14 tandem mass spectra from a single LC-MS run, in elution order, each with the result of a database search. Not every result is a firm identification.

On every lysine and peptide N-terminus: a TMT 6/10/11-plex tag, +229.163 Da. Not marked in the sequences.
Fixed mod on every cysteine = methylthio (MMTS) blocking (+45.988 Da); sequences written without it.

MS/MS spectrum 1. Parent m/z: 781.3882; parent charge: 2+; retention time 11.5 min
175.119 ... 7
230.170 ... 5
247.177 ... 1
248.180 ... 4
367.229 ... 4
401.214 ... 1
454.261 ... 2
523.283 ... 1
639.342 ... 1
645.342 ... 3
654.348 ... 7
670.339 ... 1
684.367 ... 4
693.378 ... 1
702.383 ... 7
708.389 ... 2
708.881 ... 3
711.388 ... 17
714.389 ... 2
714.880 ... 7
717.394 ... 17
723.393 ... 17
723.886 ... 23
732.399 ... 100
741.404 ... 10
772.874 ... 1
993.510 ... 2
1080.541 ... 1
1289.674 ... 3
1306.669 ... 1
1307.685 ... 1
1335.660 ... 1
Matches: {"HSS[+79.9663]TRPVSPER": 0.70, "HSST[+79.9663]RPVSPER": 0.20}
The peaks do not settle the modification site.
Protein's organism: Mus musculus
Assigned peaks (best match):
ion	m/z
y1	175.119
y3	401.214
y6	684.367
b1	367.229
b2	454.261
b3-H3PO4	523.283
b10-H3PO4	1289.674
b10-H3PO4++	645.342
prec-H3PO4++	732.399
prec-NH3++	772.874
intact tag	230.170

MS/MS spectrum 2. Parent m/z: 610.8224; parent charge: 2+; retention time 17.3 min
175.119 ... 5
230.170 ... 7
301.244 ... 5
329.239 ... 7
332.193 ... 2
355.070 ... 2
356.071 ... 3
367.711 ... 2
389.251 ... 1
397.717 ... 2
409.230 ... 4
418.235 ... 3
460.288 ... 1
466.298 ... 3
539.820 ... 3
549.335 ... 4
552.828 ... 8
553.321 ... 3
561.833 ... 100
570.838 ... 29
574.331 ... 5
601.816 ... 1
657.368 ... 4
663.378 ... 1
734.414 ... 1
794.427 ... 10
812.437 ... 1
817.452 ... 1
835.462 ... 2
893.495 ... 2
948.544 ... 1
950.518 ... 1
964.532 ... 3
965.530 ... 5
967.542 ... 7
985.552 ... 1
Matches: {"VHT[+79.9663]NATIR": 0.99}
Protein's organism: Mus musculus
Assigned peaks:
ion	m/z
y1	175.119
y3	389.251
y4	460.288
y5	574.331
b1	329.239
b2	466.298
y6-H3PO4	657.368
y7-H3PO4	794.427
y7-H3PO4++	397.717
b3-H3PO4	549.335
b4-H3PO4	663.378
b4-H3PO4++	332.193
b5-H3PO4	734.414
b5-H3PO4++	367.711
b6-H3PO4	835.462
b6-H3PO4++	418.235
b7-H3PO4	948.544
a1	301.244
prec-H3PO4++	561.833
prec-H2O++	601.816
intact tag	230.170

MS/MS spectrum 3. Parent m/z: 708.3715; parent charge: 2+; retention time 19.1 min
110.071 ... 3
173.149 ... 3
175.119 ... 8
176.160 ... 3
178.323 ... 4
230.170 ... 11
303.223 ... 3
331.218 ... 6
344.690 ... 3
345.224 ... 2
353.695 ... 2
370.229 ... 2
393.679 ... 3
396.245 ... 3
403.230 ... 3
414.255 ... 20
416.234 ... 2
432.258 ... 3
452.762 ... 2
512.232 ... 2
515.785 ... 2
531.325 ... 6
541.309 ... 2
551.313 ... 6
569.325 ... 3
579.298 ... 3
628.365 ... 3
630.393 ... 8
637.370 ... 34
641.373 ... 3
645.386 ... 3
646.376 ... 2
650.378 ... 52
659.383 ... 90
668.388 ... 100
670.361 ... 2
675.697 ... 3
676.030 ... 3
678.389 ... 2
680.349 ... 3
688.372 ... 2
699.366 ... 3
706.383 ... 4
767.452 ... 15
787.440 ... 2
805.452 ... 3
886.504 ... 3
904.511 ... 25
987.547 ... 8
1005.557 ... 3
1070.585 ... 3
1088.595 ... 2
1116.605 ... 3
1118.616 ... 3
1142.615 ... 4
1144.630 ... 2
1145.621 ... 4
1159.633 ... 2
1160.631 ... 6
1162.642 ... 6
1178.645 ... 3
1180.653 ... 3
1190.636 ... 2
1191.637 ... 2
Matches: {"TT[+79.9663]HHVVSGLR": 0.90, "T[+79.9663]THHVVSGLR": 0.10}
The peaks do not settle the modification site.
Protein's organism: Mus musculus
Assigned peaks (best match):
ion	m/z
y1	175.119
y3	345.224
y4	432.258
y5	531.325
y6	630.393
y7	767.452
y8	904.511
y8++	452.762
b1	331.218
b2	512.232
y9-H3PO4	987.547
b2-H3PO4	414.255
b3-H3PO4	551.313
b4-H3PO4	688.372
b5-H3PO4	787.440
b6-H3PO4	886.504
b8-H3PO4++	515.785
a1	303.223
prec-H3PO4++	659.383
prec-H2O++	699.366
imm(H)	110.071
intact tag	230.170

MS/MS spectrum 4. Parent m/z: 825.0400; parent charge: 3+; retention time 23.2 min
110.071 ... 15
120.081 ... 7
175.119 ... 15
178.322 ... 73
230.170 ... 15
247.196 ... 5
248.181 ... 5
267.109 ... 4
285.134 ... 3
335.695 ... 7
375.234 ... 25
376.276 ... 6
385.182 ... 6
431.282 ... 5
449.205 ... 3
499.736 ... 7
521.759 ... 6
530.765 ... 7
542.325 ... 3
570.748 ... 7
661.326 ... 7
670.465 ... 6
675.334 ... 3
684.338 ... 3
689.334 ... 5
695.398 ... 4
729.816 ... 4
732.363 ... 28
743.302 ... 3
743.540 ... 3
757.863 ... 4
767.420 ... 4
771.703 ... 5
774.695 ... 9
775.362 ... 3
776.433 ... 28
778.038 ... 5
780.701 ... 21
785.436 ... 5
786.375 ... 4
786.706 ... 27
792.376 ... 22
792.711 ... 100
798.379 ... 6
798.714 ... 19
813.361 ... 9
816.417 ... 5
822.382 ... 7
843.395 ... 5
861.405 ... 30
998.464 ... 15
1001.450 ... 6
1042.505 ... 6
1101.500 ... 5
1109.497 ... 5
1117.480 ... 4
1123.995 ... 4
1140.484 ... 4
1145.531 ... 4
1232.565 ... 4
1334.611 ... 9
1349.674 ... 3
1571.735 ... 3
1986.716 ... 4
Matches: {"S[+79.9663]RSQEQDTSFHEANGDTVR": 0.55, "SRS[+79.9663]QEQDTSFHEANGDTVR": 0.40}
The peaks do not settle the modification site.
Protein's organism: Mus musculus
Assigned peaks (best match):
ion	m/z
y1	175.119
y3	375.234
y6	661.326
y7	732.363
y8	861.405
y9	998.464
y9++	499.736
y10	1145.531
y11	1232.565
b5++	449.205
b7	1140.484
b7++	570.748
y8-H2O	843.395
b3-H3PO4	542.325
b4-H3PO4++	335.695
b7-H3PO4	1042.505
b7-H3PO4++	521.759
b10-H3PO4++	689.334
b11-H3PO4++	757.863
b12-H3PO4++	822.382
prec-H3PO4+++	792.376
imm(H)	110.071
imm(F)	120.081
intact tag	230.170

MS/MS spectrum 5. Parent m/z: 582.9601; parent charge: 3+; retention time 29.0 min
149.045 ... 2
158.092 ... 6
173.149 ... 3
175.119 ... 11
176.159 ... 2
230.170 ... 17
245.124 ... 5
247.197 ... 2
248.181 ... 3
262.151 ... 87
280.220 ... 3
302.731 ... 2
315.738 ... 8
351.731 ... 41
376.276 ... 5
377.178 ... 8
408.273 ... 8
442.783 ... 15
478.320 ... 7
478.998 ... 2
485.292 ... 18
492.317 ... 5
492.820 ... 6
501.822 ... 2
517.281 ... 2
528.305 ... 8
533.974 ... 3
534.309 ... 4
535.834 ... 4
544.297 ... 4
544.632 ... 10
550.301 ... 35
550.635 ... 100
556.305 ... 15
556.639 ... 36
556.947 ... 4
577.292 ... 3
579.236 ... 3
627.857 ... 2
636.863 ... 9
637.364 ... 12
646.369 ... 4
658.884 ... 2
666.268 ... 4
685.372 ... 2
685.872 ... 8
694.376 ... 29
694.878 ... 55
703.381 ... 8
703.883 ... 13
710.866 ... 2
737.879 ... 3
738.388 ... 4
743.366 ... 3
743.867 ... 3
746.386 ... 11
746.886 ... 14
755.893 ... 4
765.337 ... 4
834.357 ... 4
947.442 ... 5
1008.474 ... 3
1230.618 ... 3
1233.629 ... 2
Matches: {"KDLS[+79.9663]VSSDDSR": 0.99}
Protein's organism: Mus musculus
Assigned peaks:
ion	m/z
y1	175.119
y2	262.151
y3	377.178
y5	579.236
y6	666.268
y7	765.337
b2++	351.731
b3++	408.273
b9++	743.366
y1-NH3	158.092
y2-NH3	245.124
y8-H3PO4	834.357
y9-H3PO4	947.442
b4-H3PO4++	442.783
b5-H3PO4++	492.317
b6-H3PO4++	535.834
b8-H3PO4++	636.863
b9-H3PO4++	694.376
prec-H3PO4+++	550.301
intact tag	230.170
b5-H3PO4++ isotope	492.820
b8-H3PO4++ isotope	637.364
b9++ isotope	743.867

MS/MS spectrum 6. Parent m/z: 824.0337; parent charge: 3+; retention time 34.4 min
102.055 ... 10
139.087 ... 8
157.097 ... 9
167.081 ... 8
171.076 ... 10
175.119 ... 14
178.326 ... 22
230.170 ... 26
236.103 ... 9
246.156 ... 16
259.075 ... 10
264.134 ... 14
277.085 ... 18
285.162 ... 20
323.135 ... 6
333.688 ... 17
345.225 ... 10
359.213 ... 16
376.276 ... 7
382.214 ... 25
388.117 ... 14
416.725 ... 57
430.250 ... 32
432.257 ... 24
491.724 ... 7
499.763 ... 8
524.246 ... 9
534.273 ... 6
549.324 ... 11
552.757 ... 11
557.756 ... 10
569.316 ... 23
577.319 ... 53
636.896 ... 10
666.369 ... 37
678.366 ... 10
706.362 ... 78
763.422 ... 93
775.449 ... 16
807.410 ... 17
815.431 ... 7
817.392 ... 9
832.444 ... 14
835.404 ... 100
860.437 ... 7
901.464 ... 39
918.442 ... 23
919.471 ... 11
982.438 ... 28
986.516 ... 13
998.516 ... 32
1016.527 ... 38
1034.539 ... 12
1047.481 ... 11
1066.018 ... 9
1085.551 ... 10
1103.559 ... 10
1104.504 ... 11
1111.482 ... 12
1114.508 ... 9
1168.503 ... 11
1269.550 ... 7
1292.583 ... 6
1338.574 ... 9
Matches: {"EAFEEM[+15.9949]EGTSPSS[+79.9663]PPHSVAR": 0.98}
Protein's organism: Mus musculus
Assigned peaks:
ion	m/z
y1	175.119
y2	246.156
y3	345.225
y4	432.257
y5	569.316
y5++	285.162
y6	666.369
y6++	333.688
y7	763.422
y7++	382.214
y10	1114.508
y10++	557.756
b1	359.213
b2	430.250
b3	577.319
b4	706.362
b5	835.404
b6	982.438
b7	1111.482
b8	1168.503
b9	1269.550
y8-H3PO4	832.444
y8-H3PO4++	416.725
y9-H3PO4	919.471
y10-H3PO4	1016.527
y11-H3PO4	1103.559
b5-H2O	817.392
b6-CH4SO	918.442
b7-CH4SO	1047.481
b8-CH4SO	1104.504
b10-CH4SO	1292.583
b10-H2O	1338.574
a3	549.324
a4	678.366
a5	807.410
int(EM[+15.9949]-H2O)	259.075
int(EM[+15.9949])	277.085
imm(E)	102.055
intact tag	230.170

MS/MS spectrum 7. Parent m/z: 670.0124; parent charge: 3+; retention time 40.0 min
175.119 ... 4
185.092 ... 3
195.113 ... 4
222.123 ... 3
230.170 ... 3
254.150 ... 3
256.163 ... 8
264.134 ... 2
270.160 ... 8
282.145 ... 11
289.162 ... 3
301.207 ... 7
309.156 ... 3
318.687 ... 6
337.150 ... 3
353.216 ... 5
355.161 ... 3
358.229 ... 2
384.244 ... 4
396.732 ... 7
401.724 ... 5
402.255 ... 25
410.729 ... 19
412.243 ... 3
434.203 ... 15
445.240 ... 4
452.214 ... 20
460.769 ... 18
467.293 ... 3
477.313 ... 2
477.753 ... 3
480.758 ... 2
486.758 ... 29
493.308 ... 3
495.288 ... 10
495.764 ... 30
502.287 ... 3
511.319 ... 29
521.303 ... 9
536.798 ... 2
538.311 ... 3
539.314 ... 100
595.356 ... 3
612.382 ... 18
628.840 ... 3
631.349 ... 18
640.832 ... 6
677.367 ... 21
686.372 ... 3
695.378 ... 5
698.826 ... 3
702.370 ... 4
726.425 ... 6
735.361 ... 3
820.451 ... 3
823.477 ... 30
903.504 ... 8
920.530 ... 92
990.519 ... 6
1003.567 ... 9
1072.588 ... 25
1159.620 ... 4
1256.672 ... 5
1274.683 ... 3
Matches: {"ATHPPSST[+79.9663]PPNPLLNR": 0.70, "ATHPPSS[+79.9663]TPPNPLLNR": 0.25}
The peaks do not settle the modification site.
Protein's organism: Mus musculus
Assigned peaks (best match):
ion	m/z
y1	175.119
y2	289.162
y5	612.382
y6	726.425
y7	823.477
y7++	412.243
y8	920.530
y8++	460.769
y13++	735.361
b1	301.207
b2	402.255
b3	539.314
b3++	270.160
b4++	318.687
b6	820.451
b6++	410.729
b11++	698.826
y5-NH3	595.356
y8-NH3	903.504
y9-H3PO4	1003.567
y9-H3PO4++	502.287
y12-H3PO4	1274.683
y13-H3PO4++	686.372
b2-H2O	384.244
b3-H2O	521.303
b6-H2O++	401.724
b7-H2O++	445.240
b8-H3PO4	990.519
b8-H3PO4++	495.764
a3	511.319
int(PS)	185.092
int(PP)	195.113
int(PPS-H2O)	264.134
int(PPS)	282.145
int(PPN)	309.156
intact tag	230.170

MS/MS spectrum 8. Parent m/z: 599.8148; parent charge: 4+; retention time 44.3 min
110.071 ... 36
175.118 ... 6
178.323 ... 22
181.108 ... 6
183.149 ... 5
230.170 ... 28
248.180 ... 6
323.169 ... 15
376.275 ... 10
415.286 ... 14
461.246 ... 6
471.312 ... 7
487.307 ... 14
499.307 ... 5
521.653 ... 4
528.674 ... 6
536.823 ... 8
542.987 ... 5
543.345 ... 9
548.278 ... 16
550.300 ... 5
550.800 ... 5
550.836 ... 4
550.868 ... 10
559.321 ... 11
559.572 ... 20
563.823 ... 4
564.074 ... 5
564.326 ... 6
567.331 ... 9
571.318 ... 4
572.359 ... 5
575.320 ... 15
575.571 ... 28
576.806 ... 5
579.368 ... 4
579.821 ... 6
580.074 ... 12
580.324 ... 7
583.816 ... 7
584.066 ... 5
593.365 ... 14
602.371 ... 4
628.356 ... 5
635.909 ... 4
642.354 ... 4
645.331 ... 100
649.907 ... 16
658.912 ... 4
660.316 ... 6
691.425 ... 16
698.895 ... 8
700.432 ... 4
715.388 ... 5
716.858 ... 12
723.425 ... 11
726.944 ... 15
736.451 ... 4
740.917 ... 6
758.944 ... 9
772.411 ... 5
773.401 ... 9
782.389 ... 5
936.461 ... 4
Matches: {"T[+79.9663]VSKESLLM[+15.9949]AHPSTQGR": 0.55, "TVS[+79.9663]KESLLM[+15.9949]AHPSTQGR": 0.25, "TVSKES[+79.9663]LLM[+15.9949]AHPSTQGR": 0.15}
The peaks do not settle the modification site.
Protein's organism: Mus musculus
Assigned peaks (best match):
ion	m/z
y1	175.118
y4	461.246
y5	548.278
y6	645.331
y6++	323.169
y7	782.389
b7++	642.354
b8++	698.895
b9++	772.411
y9-CH4SO	936.461
b3-H3PO4	499.307
b6-H3PO4++	536.823
b6-H2O++	576.806
b7-H3PO4++	593.365
b8-H3PO4++	649.907
b9-H3PO4++	723.425
b10-H3PO4++	758.944
prec-H3PO4++++	575.320
prec-CH4SO++++	583.816
int(KE)	487.307
imm(H)	110.071
intact tag	230.170
prec-H3PO4++++ isotope	575.571
prec-CH4SO++++ isotope	584.066

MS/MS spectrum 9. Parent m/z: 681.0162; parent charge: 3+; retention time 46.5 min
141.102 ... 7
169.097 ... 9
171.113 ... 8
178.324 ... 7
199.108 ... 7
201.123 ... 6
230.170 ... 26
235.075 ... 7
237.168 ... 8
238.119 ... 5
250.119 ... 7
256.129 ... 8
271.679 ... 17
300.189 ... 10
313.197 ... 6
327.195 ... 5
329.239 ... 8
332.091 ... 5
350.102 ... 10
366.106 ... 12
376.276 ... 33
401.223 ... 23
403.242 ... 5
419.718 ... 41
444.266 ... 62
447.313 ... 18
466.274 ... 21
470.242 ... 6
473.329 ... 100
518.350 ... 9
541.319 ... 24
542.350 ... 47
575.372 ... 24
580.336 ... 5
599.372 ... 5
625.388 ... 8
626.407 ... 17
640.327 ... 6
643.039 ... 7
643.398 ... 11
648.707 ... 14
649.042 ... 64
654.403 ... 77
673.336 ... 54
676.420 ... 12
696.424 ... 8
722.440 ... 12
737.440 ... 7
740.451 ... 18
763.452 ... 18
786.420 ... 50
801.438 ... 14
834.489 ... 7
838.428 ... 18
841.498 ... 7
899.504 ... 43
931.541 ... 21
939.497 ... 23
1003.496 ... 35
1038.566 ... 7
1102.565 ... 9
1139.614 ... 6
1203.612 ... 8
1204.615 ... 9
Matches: {"VDPIM[+15.9949]SDVTPTS[+79.9663]PK": 0.99}
Protein's organism: Mus musculus
Assigned peaks:
ion	m/z
y1	376.276
y2	473.329
y2++	237.168
y3	640.327
y5	838.428
y5++	419.718
y6++	470.242
b1	329.239
b2	444.266
b3	541.319
b4	654.403
b5	801.438
b7	1003.496
b8	1102.565
b9	1203.612
y3-H3PO4	542.350
y3-H3PO4++	271.679
y4-H3PO4	643.398
y5-H3PO4	740.451
y6-H3PO4	841.498
b5-CH4SO	737.440
b7-CH4SO	939.497
b8-CH4SO	1038.566
b9-CH4SO	1139.614
a4	626.407
int(TP-CO)	171.113
int(TP)	199.108
int(VT)	201.123
int(M[+15.9949]S)	235.075
int(M[+15.9949]SD-H2O)	332.091
int(M[+15.9949]SD)	350.102
int(PTS[+79.9663])	366.106
intact tag	230.170
b9 isotope	1204.615

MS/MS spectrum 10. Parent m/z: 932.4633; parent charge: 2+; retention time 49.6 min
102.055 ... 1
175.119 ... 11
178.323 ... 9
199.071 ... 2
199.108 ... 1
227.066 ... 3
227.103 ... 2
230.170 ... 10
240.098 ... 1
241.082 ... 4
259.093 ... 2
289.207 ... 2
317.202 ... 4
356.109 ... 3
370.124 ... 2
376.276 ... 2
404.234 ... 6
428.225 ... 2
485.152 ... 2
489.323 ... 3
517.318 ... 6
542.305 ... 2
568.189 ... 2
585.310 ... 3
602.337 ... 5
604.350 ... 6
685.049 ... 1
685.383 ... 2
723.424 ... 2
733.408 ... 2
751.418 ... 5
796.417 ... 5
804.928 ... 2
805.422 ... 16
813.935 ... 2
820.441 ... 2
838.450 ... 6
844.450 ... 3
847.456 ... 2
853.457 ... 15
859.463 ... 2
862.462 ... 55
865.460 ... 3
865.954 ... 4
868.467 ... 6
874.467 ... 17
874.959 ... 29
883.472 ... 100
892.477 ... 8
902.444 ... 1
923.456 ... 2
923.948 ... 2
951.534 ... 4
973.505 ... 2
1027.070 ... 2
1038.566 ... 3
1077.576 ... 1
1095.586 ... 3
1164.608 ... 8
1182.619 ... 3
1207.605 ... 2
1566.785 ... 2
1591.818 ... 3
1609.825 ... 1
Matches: {"SSLSFSLSGS[+79.9663]PSSRR": 0.95}
Protein's organism: Mus musculus
Assigned peaks:
ion	m/z
y1	175.119
y5	602.337
b1	317.202
b2	404.234
b3	517.318
b4	604.350
b5	751.418
b6	838.450
b7	951.534
b8	1038.566
b9	1095.586
y5-NH3	585.310
b5-H2O	733.408
b6-H2O	820.441
b9-H2O	1077.576
b10-H3PO4	1164.608
b14-H3PO4	1591.818
b14-H3PO4++	796.417
a1	289.207
a3	489.323
a5	723.424
prec-H3PO4++	883.472
prec-H2O++	923.456
prec-NH3++	923.948
int(PSSR)	428.225
intact tag	230.170

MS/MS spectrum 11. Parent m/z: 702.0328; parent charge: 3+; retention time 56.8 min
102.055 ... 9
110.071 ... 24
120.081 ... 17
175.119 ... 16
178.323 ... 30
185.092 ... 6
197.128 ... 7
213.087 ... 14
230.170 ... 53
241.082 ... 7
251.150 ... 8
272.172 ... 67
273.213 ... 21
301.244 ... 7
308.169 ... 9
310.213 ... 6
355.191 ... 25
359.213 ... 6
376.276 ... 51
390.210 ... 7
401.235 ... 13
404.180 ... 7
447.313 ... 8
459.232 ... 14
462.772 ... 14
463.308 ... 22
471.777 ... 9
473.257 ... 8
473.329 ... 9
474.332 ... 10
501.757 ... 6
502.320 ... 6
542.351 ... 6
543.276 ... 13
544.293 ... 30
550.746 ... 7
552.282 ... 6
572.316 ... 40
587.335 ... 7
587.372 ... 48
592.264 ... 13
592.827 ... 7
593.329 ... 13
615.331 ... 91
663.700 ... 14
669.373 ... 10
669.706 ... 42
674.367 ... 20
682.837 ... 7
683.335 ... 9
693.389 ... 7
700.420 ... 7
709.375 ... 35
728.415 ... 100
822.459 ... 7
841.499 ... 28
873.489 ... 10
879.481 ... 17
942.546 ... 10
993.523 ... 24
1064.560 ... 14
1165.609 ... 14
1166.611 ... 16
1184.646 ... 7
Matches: {"ENAALLTANGLHLS[+79.9663]QSR": 0.90, "ENAALLTANGLHLSQS[+79.9663]R": 0.05}
The peaks do not settle the modification site.
Protein's organism: Mus musculus
Assigned peaks (best match):
ion	m/z
y1	175.119
y3	390.210
y6++	404.180
b1	359.213
b2	473.257
b3	544.293
b4	615.331
b5	728.415
b6	841.499
b7	942.546
b10	1184.646
y4-H3PO4	459.232
y5-H3PO4	572.316
y6-H3PO4	709.375
y6-H3PO4++	355.191
y7-H3PO4	822.459
y8-H3PO4	879.481
y9-H3PO4	993.523
y10-H3PO4	1064.560
y11-H3PO4	1165.609
a4	587.335
a5	700.420
prec-H3PO4+++	669.373
int(LH)	251.150
imm(E)	102.055
imm(H)	110.071
intact tag	230.170
y11-H3PO4 isotope	1166.611

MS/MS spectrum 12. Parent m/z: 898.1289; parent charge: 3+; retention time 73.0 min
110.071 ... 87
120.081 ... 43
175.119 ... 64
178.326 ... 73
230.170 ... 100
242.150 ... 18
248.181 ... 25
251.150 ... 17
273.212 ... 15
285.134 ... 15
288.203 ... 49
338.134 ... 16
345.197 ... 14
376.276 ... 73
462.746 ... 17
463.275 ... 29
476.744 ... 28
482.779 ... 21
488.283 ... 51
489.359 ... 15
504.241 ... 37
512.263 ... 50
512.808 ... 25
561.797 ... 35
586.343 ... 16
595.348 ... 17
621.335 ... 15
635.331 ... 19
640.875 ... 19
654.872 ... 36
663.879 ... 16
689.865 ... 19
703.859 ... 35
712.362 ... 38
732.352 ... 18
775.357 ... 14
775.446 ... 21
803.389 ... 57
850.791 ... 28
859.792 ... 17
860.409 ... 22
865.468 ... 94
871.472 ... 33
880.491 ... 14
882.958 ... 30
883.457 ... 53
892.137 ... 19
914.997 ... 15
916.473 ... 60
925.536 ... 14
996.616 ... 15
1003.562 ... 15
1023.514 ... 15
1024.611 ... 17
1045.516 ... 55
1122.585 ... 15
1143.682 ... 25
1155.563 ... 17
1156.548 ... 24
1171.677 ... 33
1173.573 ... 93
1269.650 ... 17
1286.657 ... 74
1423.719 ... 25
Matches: {"RTS[+79.9663]AQVAVFHLQEIAEDELAR": 0.55, "RT[+79.9663]SAQVAVFHLQEIAEDELAR": 0.45}
The peaks do not settle the modification site.
Protein's organism: Mus musculus
Assigned peaks (best match):
ion	m/z
y1	175.119
y4	488.283
y6	732.352
y7	803.389
y8	916.473
y9	1045.516
y10	1173.573
y11	1286.657
y12	1423.719
y12++	712.362
b6++	476.744
b7	1023.514
b7++	512.263
b8	1122.585
b8++	561.797
b9	1269.650
b9++	635.331
b10++	703.859
y10-H2O	1155.563
y10-NH3	1156.548
b7-H3PO4	925.536
b7-H3PO4++	463.275
b8-H3PO4	1024.611
b8-H3PO4++	512.808
b9-H3PO4	1171.677
b9-H3PO4++	586.343
b10-H3PO4++	654.872
b12-H3PO4++	775.446
prec-H3PO4+++	865.468
int(LQ)	242.150
int(HL)	251.150
int(FH)	285.134
imm(H)	110.071
imm(F)	120.081
intact tag	230.170

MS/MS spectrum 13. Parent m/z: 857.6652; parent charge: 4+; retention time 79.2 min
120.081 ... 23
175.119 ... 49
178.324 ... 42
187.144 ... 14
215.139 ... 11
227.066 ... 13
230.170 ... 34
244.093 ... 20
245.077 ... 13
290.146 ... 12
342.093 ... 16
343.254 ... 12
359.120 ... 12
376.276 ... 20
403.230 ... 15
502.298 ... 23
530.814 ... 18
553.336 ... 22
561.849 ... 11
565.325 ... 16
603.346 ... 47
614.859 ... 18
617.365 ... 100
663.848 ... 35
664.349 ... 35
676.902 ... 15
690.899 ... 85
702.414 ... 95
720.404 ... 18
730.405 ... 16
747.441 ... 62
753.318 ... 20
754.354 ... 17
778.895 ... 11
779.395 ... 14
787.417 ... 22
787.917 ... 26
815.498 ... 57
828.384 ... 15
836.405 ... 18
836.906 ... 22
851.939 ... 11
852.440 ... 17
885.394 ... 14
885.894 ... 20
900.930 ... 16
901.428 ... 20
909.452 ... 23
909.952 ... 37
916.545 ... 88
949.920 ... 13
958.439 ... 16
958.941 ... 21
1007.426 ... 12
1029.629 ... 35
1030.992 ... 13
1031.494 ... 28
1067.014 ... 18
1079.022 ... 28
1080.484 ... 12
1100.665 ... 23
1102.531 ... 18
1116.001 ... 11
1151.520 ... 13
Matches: {"IHQNRLS[+79.9663]S[+79.9663]VTEDEDQDAALTIVTVLDR": 0.90, "IHQNRLS[+79.9663]SVT[+79.9663]EDEDQDAALTIVTVLDR": 0.10}
The peaks do not settle the modification site.
Protein's organism: Mus musculus
Assigned peaks (best match):
ion	m/z
y1	175.119
y2	290.146
y3	403.230
y4	502.298
y5	603.346
y6	702.414
y7	815.498
y8	916.545
y9	1029.629
y10	1100.665
b1	343.254
b12++	885.394
b13++	949.920
b14++	1007.426
b7-H3PO4++	530.814
b9-H3PO4++	663.848
b10-H2O++	754.354
b11-H3PO4++	778.895
b12-H3PO4++	836.405
b13-H3PO4++	900.930
b14-H3PO4++	958.439
int(DQD)	359.120
intact tag	230.170
b9-H3PO4++ isotope	664.349
b11-H3PO4++ isotope	779.395
b12-H3PO4++ isotope	836.906
b12++ isotope	885.894
b13-H3PO4++ isotope	901.428
b14-H3PO4++ isotope	958.941

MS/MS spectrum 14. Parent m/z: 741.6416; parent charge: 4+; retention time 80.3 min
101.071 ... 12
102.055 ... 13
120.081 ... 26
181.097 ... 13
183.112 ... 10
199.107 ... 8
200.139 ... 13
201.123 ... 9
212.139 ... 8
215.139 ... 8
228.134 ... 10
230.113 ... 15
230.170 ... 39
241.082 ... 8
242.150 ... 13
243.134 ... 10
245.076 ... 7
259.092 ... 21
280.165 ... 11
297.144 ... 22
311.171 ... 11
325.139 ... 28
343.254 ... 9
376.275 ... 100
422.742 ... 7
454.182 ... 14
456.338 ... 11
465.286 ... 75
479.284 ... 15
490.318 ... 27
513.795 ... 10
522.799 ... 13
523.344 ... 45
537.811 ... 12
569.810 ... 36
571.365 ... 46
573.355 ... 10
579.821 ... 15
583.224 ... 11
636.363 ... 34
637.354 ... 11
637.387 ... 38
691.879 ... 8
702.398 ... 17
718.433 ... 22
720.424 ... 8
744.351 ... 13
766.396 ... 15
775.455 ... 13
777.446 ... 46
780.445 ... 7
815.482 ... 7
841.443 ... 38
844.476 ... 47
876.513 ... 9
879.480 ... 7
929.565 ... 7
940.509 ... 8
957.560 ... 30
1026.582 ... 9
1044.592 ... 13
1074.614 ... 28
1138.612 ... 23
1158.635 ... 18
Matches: {"LLDFGS[+79.9663]LSNLQVTQPTVGM[+15.9949]NFK": 0.99}
Protein's organism: Mus musculus
Assigned peaks:
ion	m/z
y1	376.275
y2	523.344
y3	637.387
y5	841.443
y6	940.509
y8	1138.612
y8++	569.810
b1	343.254
b2	456.338
b3	571.365
b4	718.433
b5	775.455
y4-CH4SO	720.424
y5-CH4SO	777.446
y6-CH4SO	876.513
y8-CH4SO	1074.614
y8-CH4SO++	537.811
b6-H3PO4	844.476
b7-H3PO4	957.560
b8-H3PO4	1044.592
b9-H3PO4	1158.635
int(PT-H2O)	181.097
int(LS-H2O)	183.112
int(PT)	199.107
int(NL-CO)	200.139
int(LS)	201.123
int(NL)	228.134
int(TQ)	230.113
int(LQ)	242.150
imm(Q)	101.071
imm(F)	120.081
intact tag	230.170

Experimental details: Sample origin: Mus musculus. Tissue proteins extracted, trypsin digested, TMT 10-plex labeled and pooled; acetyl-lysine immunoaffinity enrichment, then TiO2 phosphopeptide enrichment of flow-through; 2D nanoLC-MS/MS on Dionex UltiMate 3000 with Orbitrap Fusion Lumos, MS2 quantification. Sample details: strain: C57BL/6J; material: quadriceps muscle; extract: TiO2 phosphopeptide enrichment (acetyl-lysine flow-through); sex: male; mixed groups: young, aged, aged + Corylin, pooled reference. enzyme=trypsin. The peptides were measured on Orbitrap Fusion Lumos.